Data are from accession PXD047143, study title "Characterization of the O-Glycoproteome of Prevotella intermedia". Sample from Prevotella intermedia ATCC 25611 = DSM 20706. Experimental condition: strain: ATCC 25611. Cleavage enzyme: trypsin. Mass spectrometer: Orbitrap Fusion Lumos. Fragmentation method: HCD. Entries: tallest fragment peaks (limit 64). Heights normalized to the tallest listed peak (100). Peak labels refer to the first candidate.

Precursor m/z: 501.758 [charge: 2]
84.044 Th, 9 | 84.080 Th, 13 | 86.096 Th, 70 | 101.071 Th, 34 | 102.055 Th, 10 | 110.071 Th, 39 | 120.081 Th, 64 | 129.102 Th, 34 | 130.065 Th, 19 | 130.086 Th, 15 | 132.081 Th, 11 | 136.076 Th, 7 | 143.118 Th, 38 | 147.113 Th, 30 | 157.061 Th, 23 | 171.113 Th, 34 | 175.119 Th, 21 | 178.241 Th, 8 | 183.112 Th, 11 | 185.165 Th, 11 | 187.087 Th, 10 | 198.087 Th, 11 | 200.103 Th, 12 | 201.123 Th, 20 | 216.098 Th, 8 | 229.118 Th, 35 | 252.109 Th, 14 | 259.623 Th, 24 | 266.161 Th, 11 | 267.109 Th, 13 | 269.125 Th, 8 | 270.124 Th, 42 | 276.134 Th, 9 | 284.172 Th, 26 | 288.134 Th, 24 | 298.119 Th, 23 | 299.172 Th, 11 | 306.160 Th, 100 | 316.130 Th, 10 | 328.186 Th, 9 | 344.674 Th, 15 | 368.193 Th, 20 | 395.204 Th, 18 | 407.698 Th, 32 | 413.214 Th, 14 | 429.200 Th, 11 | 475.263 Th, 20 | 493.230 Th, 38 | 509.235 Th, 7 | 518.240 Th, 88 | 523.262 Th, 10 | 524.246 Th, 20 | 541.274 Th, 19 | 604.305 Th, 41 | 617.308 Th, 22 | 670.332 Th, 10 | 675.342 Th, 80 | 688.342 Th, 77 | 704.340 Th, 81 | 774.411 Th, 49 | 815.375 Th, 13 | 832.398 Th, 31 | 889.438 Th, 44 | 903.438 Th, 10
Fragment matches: 175.12 -> y_1 +R; 306.16 -> y_2 +M; 518.24 -> y_4 +PD; 259.62 -> y_4++; 617.31 -> y_5 +V; 704.34 -> y_6 +S; 832.40 -> y_7 +Q; 903.44 -> y_8 +A; 171.11 -> b_2 +VA; 299.17 -> b_3 +Q; 815.38 -> y_7-NH3; 407.70 -> y_7-H2O++; 368.19 -> b_4-H2O; 143.12 -> a_2; 84.04 -> immonium Q-NH3; 101.07 -> immonium Q
Ranked matches:
  VAQSVPDMR (confidence 0.99)
Mods: none
Formula: C41H71N13O14S
Share of listed intensity explained: 34%
Bond coverage: 7 of 8
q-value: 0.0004
Source protein: tRNA-2-methylthio-N(6)-dimethylallyladenosine synthase (miaB, A0A2D3LI31)
Species: Prevotella intermedia
Observed mass: 1001.501 Da
Stretches of unproven order: P6-D7
Looks chimeric with: IDVAESNVR [z=2] - 229.12 -> b_2; 328.19 -> b_3; 475.26 -> y_4; 604.31 -> y_5; 675.34 -> y_6; 774.41 -> y_7; 889.44 -> y_8